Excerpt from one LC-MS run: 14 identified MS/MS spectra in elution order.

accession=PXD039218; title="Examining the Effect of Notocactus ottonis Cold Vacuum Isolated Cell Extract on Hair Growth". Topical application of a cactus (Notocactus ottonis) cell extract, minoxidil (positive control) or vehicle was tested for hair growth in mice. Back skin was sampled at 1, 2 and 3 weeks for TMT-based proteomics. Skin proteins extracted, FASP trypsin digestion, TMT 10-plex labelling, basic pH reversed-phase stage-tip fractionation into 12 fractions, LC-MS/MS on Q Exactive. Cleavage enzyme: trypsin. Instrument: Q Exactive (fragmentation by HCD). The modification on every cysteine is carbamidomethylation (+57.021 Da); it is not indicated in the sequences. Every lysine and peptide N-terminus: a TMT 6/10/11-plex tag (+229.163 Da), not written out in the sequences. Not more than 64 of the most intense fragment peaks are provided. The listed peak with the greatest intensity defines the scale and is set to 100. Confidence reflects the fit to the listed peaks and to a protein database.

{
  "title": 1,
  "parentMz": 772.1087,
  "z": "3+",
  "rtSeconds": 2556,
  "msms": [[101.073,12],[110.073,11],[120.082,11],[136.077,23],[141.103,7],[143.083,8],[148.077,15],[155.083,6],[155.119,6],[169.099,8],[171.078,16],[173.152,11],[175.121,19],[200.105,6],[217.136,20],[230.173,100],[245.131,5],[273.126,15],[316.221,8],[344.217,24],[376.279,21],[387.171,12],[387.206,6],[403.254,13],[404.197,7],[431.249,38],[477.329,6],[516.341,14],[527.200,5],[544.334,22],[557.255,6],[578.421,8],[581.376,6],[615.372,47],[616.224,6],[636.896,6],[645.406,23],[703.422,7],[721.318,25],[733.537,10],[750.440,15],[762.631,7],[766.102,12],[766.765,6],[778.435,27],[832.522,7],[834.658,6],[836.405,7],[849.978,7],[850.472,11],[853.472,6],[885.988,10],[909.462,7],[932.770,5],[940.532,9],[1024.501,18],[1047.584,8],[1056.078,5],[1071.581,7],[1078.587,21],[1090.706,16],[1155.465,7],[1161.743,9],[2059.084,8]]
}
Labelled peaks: intact tag (230.173), b4 (615.372), b2 (431.249), b5 (778.435), b1 (344.217), Y immonium (136.077), y8++ (645.406), b3 (544.334), y1 (376.279), b7 (1024.501), y6 (1090.706), a5 (750.440), a3 (516.341), a2 (403.254), Q immonium (101.073), precursor-NH3+++ (766.102), y11++ isotope (850.472), y2 (733.537), y7 (1161.743), a1 (316.221), y11++ (849.978), y7++ (581.376), internal QA (200.105), y8-NH3++ (636.896)
Potential peptides:
1. NSIAYMDQASGNVKK as its M+1 isotope	almost certain
Order taken from the database: M6-D7, S10-V13

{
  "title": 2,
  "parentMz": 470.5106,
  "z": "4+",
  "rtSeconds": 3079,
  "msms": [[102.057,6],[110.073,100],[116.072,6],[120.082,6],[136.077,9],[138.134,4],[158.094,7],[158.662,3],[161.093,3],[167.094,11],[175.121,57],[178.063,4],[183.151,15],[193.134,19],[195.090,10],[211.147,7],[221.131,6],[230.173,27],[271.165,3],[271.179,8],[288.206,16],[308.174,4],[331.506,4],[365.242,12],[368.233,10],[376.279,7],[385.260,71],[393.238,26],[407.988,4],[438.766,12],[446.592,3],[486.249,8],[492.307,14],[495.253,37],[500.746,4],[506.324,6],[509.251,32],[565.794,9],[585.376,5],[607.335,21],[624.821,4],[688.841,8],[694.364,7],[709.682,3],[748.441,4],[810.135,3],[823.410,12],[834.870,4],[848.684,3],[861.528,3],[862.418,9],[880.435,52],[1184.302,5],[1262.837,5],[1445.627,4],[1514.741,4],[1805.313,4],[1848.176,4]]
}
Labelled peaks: H immonium (110.073), y3 (385.260), y1 (175.121), b6 (880.435), b7++ (509.251), intact tag (230.173), b1 (393.238), b3 (607.335), y3++ (193.134), y2 (288.206), internal PI-CO (183.151), b2 (492.307), b5 (823.410), a1 (365.242), internal GH-CO (167.094), internal GH (195.090), y3-NH3 (368.233), b6-H2O (862.418), b8++ (565.794), Y immonium (136.077), y2-NH3 (271.179), b10-H2O++ (688.841), internal PI (211.147), b4 (694.364), y1-NH3 (158.094), E immonium (102.057), y5 (585.376), y6 (748.441), internal GHL (308.174), y7 (861.528)
Potential peptides:
1. YVDSEGHLYTVPIR as its M+1 isotope	almost certain
Order taken from the database: T10-V11

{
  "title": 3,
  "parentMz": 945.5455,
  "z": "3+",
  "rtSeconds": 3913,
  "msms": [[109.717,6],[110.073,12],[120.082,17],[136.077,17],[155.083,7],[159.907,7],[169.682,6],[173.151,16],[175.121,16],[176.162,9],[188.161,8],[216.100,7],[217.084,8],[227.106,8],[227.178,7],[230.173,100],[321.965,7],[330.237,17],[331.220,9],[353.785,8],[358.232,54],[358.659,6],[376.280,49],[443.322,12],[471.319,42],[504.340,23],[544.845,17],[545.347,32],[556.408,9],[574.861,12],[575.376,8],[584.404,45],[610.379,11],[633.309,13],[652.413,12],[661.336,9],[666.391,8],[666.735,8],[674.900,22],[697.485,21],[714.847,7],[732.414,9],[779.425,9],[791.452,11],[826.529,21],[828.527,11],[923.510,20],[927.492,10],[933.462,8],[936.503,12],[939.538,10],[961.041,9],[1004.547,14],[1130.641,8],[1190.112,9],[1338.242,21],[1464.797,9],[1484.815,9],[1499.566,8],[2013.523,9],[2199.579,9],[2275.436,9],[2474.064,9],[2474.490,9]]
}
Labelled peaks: intact tag (230.173), b1 (358.232), y1 (376.280), b3 (584.404), b2 (471.319), y2 (504.340), y8++ (674.900), b4 (697.485), b5 (826.529), a1 (330.237), a2 (443.322), y6++ (574.861), y7++ (610.379), y5 (791.452), b11 (1484.815), y9++ (732.414), a3 (556.408), y3 (575.376), y8-NH3++ (666.391)
Potential peptides:
1. QLLLESQSQLDEAKSEAQK as its M+2 isotope	highly likely
Order taken from the database: S6-L10, S15-E16

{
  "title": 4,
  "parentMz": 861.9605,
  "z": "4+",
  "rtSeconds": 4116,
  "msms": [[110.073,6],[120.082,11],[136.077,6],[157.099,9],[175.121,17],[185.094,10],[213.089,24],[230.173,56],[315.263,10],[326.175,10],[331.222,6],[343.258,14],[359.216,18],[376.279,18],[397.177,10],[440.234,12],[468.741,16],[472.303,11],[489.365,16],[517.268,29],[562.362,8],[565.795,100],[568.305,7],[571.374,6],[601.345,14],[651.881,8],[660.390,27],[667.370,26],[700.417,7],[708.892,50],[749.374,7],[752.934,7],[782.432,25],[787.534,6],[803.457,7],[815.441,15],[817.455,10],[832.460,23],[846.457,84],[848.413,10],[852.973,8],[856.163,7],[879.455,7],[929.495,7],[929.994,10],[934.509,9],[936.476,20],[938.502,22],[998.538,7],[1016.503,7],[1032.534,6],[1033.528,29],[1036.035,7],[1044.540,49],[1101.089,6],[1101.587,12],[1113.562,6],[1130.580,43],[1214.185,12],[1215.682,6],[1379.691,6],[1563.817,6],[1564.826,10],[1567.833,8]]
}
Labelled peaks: y10++ (565.795), b10++ (846.457), intact tag (230.173), b8++ (708.892), b14++ (1044.540), y10 (1130.580), y9++ (517.268), y9 (1033.528), y5 (667.370), b9++ (782.432), internal PD (213.089), b12++ (938.502), y8 (936.476), b1 (359.216), y1 (175.121), y8++ (468.741), b5 (815.441), b3 (601.345), b15++ isotope (1101.587), b2 (472.303), F immonium (120.082), internal PS (185.094), internal PDL (326.175), b12-NH3++ (929.994), internal PSPD (397.177), internal PS-CO (157.099), y4 (568.305), b14-NH3++ (1036.035), b4 (700.417), b12-H2O++ (929.495), y7 (879.455), y9-NH3 (1016.503), b15++ (1101.089), H immonium (110.073), a1 (331.222), y10-NH3 (1113.562)
Potential peptides:
1. EIEVDEKDFQPSPDLIPPGPDVQHQR as its M+1 isotope	almost certain
Order taken from the database: E6-D8, P11-S12, P13-D14, P20-D21, Q23-Q25

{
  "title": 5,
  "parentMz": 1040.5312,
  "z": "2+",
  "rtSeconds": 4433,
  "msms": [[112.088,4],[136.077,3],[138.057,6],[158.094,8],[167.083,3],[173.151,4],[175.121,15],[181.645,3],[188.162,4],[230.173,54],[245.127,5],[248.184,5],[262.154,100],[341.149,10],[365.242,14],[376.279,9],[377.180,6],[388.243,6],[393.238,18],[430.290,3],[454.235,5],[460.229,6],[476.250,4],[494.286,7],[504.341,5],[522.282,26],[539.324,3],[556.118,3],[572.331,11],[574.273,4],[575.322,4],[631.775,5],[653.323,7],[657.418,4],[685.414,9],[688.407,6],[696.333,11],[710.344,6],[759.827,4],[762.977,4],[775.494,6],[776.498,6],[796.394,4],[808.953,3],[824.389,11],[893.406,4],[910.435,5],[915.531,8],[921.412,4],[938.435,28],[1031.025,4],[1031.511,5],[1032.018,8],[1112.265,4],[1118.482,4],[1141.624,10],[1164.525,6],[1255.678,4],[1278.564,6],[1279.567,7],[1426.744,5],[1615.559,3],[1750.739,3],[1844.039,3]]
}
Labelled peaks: y2 (262.154), intact tag (230.173), b6 (938.435), b2 (522.282), b1 (393.238), y1 (175.121), a1 (365.242), b5 (824.389), y10 (1141.624), internal NPE (341.149), y8 (915.531), precursor-NH3++ isotope (1032.018), y1-NH3 (158.094), a2 (494.286), b9 isotope (1279.567), b3 (653.323), y3 (377.180), b4 (710.344), y6 (688.407), b9 (1278.564), b8 (1164.525), precursor-NH3++ (1031.511), y2-NH3 (245.127), a6 (910.435), internal PENL (454.235), y13 (1426.744), y4 (476.250), b6-NH3 (921.412), precursor-H2O++ (1031.025), y5 (575.322), R-NH3 immonium (112.088), a5 (796.394), y11 (1255.678), Y immonium (136.077)
Potential peptides:
1. YEMGNNPENLLVVDSR as its M+1 isotope	almost certain
Order taken from the database: P7-E8

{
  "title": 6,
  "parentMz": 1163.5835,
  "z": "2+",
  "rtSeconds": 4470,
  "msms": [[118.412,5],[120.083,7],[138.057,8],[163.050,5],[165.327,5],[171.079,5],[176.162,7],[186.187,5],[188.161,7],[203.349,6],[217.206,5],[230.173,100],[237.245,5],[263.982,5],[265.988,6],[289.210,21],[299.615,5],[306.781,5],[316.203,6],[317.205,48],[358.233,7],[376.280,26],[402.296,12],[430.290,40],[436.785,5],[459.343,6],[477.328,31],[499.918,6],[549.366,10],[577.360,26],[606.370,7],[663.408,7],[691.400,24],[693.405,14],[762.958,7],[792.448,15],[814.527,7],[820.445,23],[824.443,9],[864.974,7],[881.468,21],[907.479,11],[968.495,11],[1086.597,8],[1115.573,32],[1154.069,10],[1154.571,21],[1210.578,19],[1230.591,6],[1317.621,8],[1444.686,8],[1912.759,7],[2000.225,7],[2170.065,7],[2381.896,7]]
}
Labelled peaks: intact tag (230.173), b1 (317.205), b2 (430.290), y8 (1115.573), y2 (477.328), b3 (577.360), y1 (376.280), b4 (691.400), b5 (820.445), precursor-NH3++ (1154.571), y6 (881.468), a1 (289.210), b9 (1210.578), a5 (792.448), y4 (693.405), a2 (402.296), b6 (907.479), y7 (968.495), precursor-H2O++ (1154.069), a3 (549.366), y5 (824.443), b11 (1444.686), y10 (1317.621), a4 (663.408), y3 (606.370), F immonium (120.083), y9 (1230.591)
Potential peptides:
1. SLFNESTSDFSGMSETK as its M+1 isotope	almost certain
Order taken from the database: none

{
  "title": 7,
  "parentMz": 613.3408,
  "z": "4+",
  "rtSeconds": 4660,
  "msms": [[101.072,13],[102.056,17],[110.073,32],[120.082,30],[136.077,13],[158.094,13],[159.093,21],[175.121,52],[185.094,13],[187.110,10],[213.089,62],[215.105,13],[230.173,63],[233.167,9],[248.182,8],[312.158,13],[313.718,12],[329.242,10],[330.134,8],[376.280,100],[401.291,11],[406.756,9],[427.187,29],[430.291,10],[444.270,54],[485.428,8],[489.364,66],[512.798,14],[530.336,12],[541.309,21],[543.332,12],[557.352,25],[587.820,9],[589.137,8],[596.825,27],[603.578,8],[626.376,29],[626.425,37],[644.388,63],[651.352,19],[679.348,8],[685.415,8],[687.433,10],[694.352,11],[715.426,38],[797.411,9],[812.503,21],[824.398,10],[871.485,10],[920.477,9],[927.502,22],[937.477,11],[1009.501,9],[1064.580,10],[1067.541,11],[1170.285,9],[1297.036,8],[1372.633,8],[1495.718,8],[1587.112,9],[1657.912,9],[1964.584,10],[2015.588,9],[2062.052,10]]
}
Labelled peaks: y1 (376.280), y2 (489.364), intact tag (230.173), b4 (644.388), internal PD (213.089), b2 (444.270), b5 (715.426), y3 (626.425), H immonium (110.073), internal PDVD (427.187), b4-H2O (626.376), y8-NH3++ (596.825), b3 (557.352), b7 (927.502), y4 (812.503), W immonium (159.093), y7++ (541.309), y6++ (512.798), internal PD-CO (185.094), internal DV (215.105), internal PDV (312.158), Q immonium (101.072), y3++ (313.718), a5 (687.433), b1 (329.242), internal DV-CO (187.110), y7-NH3 (1064.580), y4++ (406.756), internal DVD (330.134)
Potential peptides:
1. VDISAPDVDVQGPDWHLK as its M+1 isotope	almost certain
Order taken from the database: P6-D7, V8-Q11, P13-D14

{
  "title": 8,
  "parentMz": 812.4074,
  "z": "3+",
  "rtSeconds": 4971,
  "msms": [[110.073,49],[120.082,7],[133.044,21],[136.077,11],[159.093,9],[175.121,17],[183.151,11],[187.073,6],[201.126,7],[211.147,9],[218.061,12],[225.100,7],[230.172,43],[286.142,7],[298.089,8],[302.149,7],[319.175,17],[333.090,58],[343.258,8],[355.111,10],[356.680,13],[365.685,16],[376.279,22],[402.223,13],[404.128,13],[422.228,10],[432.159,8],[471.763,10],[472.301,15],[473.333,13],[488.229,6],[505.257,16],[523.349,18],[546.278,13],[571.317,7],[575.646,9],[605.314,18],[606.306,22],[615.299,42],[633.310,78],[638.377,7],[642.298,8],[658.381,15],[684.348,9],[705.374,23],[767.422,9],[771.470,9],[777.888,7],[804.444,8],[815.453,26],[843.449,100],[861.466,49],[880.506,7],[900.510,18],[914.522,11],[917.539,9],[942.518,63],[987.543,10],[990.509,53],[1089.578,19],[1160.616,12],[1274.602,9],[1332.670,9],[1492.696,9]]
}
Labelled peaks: b7 (843.449), b5 (633.310), b8 (942.518), internal CGD (333.090), y9 (990.509), y8 (861.466), intact tag (230.172), b5-H2O (615.299), a7 (815.453), y6 (705.374), y5 (606.306), C(cam) immonium (133.044), y10 (1089.578), a5 (605.314), y1 (175.121), y3 (319.175), y4 (505.257), b4 (546.278), b2 (402.223), internal CGDA (404.128), y11 (1160.616), internal CG (218.061), internal PL-CO (183.151), a8 (914.522), y8-H2O++ (422.228), internal PL (211.147), W immonium (159.093), y14 (1492.696), b11 (1274.602), y13 (1332.670), internal VCGD (432.159), y7 (804.444), internal PLVCGD (642.298), internal VT (201.126), y3-NH3 (302.149), internal DAV (286.142), y4-NH3 (488.229), internal DA (187.073)
Potential peptides:
1. GDSGSPLVCGDAVEGVVTWGSR as its M+1 isotope	almost certain
Order taken from the database: G1-D2, S3-G4, P6-L7, G10-D11, G20-S21

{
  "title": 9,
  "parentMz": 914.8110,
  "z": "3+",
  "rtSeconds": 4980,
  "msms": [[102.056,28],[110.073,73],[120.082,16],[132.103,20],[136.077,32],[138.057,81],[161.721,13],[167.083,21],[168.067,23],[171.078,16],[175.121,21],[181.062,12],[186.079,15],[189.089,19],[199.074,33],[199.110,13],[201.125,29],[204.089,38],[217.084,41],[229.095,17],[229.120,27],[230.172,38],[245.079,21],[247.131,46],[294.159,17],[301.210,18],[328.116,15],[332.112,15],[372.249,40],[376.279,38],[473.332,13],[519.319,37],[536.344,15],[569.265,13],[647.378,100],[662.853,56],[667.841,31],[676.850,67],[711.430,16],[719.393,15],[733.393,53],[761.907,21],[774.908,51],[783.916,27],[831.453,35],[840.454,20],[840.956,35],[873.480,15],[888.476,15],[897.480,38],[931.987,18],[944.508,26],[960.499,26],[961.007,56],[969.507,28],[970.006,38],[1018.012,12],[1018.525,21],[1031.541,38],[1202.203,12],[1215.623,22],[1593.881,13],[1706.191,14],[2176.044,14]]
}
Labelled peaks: b4 (647.378), H immonium (110.073), b11++ (676.850), b17-H2O++ isotope (961.007), b12++ (733.393), b13-H2O++ (774.908), y2 (247.131), internal ES (217.084), b2 (372.249), b17++ isotope (970.006), b8 (1031.541), intact tag (230.172), b15++ (897.480), b3 (519.319), b14++ isotope (840.956), b14-H2O++ (831.453), internal ES-H2O (199.074), b11-H2O++ (667.841), E immonium (102.056), b17++ (969.507), y2-H2O (229.120), b13++ (783.916), b17-H2O++ (960.499), b7 (944.508), b10 (1215.623), internal ED (245.079), b14++ (840.454), y1 (132.103), internal ES-CO (189.089), b1 (301.210), b16-H2O++ (931.987), F immonium (120.082), internal SED (332.112), b15-H2O++ (888.476), b6 (873.480), internal PEASPS (569.265)
Potential peptides:
1. AAFQPEASPSHLTLNSGLVESEDL as its M+1 isotope	almost certain
Order taken from the database: P5-E6, P9-S10, S16-G17, L18-E22

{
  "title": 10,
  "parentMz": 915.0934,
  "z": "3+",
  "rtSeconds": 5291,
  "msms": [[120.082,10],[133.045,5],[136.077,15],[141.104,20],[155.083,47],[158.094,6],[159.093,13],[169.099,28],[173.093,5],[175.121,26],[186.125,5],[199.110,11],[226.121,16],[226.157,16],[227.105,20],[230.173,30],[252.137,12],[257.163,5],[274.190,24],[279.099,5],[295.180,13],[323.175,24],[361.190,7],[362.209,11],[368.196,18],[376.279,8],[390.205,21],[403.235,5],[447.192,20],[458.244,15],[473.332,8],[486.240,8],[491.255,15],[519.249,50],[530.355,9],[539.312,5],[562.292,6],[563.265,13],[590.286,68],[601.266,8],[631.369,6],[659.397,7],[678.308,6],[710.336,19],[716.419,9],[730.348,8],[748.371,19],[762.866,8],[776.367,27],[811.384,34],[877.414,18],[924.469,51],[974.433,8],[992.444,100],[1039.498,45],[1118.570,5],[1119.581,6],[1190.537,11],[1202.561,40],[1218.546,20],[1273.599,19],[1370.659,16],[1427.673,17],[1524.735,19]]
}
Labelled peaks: b6 (992.444), b3 (590.286), y7 (924.469), b2 (519.249), internal PG (155.083), y8 (1039.498), y9 (1202.561), y6 (811.384), intact tag (230.173), internal PA (169.099), b4 (776.367), y1 (175.121), internal PGPA (323.175), y2 (274.190), b1 (390.205), b8 (1218.546), internal PA-CO (141.104), internal PE (227.105), internal PAYD (447.192), y5 (710.336), a4 (748.371), y10 (1273.599), y13 (1524.735), b5 (877.414), y12 (1427.673), y11 (1370.659), internal GPA (226.121), a2 (491.255), Y immonium (136.077), y4 (563.265), W immonium (159.093), internal PGP (252.137), internal PE-CO (199.110), a1 (362.209), F immonium (120.082), internal PGPAYD (601.266), b6-H2O (974.433), internal PGPAY (486.240), y13++ (762.866), a3 (562.292), y1-NH3 (158.094), y2-NH3 (257.163), y3 (403.235), internal YD (279.099), C(cam) immonium (133.045)
Potential peptides:
1. CEAWTDPEPGPAYDLTFCEVR as its M+1 isotope	almost certain
Order taken from the database: P7-E8

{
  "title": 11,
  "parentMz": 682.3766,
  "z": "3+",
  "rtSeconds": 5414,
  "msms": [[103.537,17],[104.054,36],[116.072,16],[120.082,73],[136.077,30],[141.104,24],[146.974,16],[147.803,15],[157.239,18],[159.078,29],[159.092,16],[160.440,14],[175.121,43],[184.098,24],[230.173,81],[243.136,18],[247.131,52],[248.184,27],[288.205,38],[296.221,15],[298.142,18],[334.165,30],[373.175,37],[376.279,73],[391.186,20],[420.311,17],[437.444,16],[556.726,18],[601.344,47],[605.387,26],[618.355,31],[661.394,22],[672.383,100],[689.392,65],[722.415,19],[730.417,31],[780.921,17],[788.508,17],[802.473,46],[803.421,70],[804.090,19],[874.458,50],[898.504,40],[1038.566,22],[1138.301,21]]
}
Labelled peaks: b4 (672.383), intact tag (230.173), b5 (803.421), b6 (874.458), b3 (601.344), y1 (175.121), y8 (898.504), y2 (288.205), M immonium (104.054), y6 (730.417), y10-H2O (1038.566), internal PAE (298.142)
Potential peptides:
1. ELEAMALGTPAEAIEIR as its M+2 isotope	highly likely
Order taken from the database: E1-E3, L7-T9, P10-A11, E12-E15

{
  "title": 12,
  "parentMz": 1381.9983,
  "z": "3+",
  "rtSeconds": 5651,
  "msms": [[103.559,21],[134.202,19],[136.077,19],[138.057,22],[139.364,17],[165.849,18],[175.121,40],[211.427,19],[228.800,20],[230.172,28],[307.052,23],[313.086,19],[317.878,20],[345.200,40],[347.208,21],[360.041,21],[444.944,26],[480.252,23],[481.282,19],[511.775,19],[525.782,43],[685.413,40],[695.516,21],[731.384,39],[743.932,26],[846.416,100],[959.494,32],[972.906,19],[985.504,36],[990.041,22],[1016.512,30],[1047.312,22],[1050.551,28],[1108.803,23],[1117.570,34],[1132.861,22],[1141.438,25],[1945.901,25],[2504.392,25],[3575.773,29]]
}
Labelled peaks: b6 (846.416), y6++ (525.782), b1 (345.200), y1 (175.121), b5 (731.384), y15++ (985.504), b9 (1117.570), b7 (959.494), b8 (1016.512), intact tag (230.172), y6 (1050.551), Y immonium (136.077)
Potential peptides:
1. DLGTDDLGTYSCDVTDTDGIASSYLIDEEEMKR as its M+1 isotope	highly likely
Order taken from the database: L2-D5, Y10-D18, G19-D27, E28-K32

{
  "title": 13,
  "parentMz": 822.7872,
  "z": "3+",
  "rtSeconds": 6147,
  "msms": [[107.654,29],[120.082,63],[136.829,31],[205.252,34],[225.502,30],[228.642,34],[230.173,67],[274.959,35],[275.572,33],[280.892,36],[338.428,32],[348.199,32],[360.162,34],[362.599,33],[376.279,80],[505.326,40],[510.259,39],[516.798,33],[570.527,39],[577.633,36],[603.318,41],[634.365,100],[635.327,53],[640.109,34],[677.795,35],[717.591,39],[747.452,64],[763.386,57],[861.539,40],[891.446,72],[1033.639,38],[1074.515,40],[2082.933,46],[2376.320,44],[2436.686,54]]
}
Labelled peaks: y3 (634.365), y1 (376.279), b5 (891.446), intact tag (230.173), y4 (747.452), F immonium (120.082), b4 (763.386), b3 (635.327), y2 (505.326)
Potential peptides:
1. EEFQQQATELTAIIEEK as its M+1 isotope	highly likely
Order taken from the database: E1-F3, Q6-I13

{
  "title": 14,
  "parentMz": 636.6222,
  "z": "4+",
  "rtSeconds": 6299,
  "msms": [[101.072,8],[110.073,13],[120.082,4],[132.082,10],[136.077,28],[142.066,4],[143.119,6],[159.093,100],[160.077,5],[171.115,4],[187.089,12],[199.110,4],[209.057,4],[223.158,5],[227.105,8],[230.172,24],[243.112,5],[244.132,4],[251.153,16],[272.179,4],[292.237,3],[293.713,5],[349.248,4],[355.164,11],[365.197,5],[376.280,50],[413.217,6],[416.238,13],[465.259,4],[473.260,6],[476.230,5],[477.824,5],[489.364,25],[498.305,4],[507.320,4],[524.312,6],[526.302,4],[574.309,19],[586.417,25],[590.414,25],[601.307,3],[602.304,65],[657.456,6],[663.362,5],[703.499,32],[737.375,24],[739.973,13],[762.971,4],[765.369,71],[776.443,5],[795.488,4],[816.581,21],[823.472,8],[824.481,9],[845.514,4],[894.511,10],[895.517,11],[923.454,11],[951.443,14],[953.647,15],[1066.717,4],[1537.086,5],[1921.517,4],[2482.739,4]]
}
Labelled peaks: W immonium (159.093), b5 (765.369), b4 (602.304), y1 (376.280), y4 (703.499), Y immonium (136.077), y3 (590.414), y2 (489.364), intact tag (230.172), a5 (737.375), y5 (816.581), a4 (574.309), internal LH (251.153), y6 (953.647), b6 (951.443), y11++ (739.973), b2 (416.238), H immonium (110.073), a6 (923.454), Q immonium (101.072), b3 (473.260), internal LG-CO (143.119), internal GLQN (413.217), internal QN (243.112), internal LH-CO (223.158), internal NLH (365.197), internal LG (171.115)
Potential peptides:
1. ADGEYWLGLQNLHLLTLK as its M+1 isotope	almost certain
Order taken from the database: A1-D2, G8-L12